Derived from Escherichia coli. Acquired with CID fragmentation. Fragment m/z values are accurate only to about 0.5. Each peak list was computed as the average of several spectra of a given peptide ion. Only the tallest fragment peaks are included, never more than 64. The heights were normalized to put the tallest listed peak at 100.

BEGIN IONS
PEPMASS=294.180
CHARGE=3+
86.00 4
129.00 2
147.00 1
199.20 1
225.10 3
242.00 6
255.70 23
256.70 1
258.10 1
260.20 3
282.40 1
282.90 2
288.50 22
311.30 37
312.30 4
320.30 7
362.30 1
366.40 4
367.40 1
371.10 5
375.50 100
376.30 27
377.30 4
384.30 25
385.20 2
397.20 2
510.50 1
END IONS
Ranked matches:
- IQEIHIK (confidence 99%)
Molecular formula: C40H69N11O11 | Calculated mass: 879.5178 Da | Intensity explained: 46% | Protein match: Phosphoheptose isomerase (gmhA, P63224)
Assignments: y2+ 260.20; y4++ 255.70; y5++ 320.30; y6++ 384.30; b2+ 242.00; b3+ 371.10; b5++ 311.30; y1-H2O+ 129.00; b2-NH3+ 225.10; parent-H2O+++ 288.50